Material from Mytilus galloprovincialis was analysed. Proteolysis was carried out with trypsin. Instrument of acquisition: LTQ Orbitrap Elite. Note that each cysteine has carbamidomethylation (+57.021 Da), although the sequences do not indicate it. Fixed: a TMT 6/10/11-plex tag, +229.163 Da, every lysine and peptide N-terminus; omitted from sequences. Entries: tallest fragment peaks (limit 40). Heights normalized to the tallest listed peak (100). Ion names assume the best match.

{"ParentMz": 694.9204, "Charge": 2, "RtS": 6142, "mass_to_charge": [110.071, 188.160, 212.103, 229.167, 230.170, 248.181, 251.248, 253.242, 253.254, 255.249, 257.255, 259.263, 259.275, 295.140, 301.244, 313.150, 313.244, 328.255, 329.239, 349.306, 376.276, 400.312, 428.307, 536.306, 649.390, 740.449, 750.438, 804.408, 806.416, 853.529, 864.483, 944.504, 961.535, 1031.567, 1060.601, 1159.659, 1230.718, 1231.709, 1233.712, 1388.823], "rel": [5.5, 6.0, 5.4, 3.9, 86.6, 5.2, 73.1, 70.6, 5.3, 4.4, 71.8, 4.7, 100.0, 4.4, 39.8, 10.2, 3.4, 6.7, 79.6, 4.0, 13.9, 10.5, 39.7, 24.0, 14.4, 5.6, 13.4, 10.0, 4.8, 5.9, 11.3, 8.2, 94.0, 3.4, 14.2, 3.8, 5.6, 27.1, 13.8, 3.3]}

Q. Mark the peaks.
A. 212.103: int PN; 230.170: intact tag; 295.140: int PNT-H2O; 301.244: a(1); 313.150: int PNT; 329.239: b(1); 376.276: y(1); 400.312: a(2); 428.307: b(2); 536.306: y(2); 649.390: y(3); 740.449: b(5); 750.438: y(4); 853.529: b(6); 864.483: y(5); 944.504: y(6)-NH3; 961.535: y(6); 1060.601: y(7)

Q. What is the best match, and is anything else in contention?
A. VVPNTLCK (almost certain, 99%)